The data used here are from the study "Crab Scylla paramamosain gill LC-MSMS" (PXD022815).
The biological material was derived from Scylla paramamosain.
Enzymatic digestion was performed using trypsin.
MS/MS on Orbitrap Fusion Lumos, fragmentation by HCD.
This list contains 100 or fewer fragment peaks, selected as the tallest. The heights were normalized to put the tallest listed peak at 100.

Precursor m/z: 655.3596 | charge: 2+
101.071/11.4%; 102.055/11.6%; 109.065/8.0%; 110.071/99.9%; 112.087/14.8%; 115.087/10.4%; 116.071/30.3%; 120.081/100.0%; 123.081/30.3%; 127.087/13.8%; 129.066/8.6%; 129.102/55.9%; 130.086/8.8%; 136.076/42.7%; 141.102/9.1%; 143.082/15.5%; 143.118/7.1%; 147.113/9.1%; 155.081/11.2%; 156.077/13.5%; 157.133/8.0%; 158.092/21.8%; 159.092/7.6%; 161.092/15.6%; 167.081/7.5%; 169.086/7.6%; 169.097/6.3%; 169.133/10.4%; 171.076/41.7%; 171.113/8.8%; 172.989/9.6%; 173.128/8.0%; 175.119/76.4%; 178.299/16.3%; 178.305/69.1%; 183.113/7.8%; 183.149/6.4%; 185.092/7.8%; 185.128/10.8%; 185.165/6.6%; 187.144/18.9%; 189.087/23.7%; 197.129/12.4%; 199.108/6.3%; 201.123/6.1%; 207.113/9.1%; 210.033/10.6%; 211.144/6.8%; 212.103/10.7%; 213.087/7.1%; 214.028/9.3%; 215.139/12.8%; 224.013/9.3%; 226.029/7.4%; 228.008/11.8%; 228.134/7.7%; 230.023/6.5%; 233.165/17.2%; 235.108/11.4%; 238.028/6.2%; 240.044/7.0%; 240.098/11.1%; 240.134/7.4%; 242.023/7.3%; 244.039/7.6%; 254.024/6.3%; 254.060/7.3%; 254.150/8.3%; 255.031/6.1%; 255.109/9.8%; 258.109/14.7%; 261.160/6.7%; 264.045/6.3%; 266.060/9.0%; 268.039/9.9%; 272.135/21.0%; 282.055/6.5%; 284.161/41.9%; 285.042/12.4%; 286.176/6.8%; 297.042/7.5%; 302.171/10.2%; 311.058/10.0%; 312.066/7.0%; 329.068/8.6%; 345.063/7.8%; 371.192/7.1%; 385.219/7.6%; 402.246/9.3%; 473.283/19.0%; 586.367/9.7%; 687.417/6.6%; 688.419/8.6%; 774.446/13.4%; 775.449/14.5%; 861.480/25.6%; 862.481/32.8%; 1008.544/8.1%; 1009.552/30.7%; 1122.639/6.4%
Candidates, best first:
  STLFSSTLALNR | very high, 99%
PTMs: none | Chemical formula: C57H96N16O19 | Monoisotopic mass: 1308.7038 Da | Precursor error: +0.7 ppm | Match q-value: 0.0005 | Protein: EGF-like domain-containing protein (O3P69_001466, A0AAW0UXX4) | Location: 88-99 | Taxon: Scylla paramamosain | Neutral mass: 1308.705 Da
Fragment ions:
* 120.081 = Imm-F
* 175.119 = y(1)
* 284.161 = b(3)-H2O
* 171.076 = b(2)-H2O
* 861.480 = y(8)
* 189.087 = b(2)
* 158.092 = y(1)-NH3
* 272.135 = y(2)-NH3
* 473.283 = y(4)
* 161.092 = a(2)
* 112.087 = Imm-R-NH3
* 774.446 = y(7)
* 302.171 = b(3)
* 586.367 = y(5)
* 402.246 = y(3)
* 1008.544 = y(9)
* 385.219 = y(3)-NH3
* 286.176 = int TLA
* 687.417 = y(6)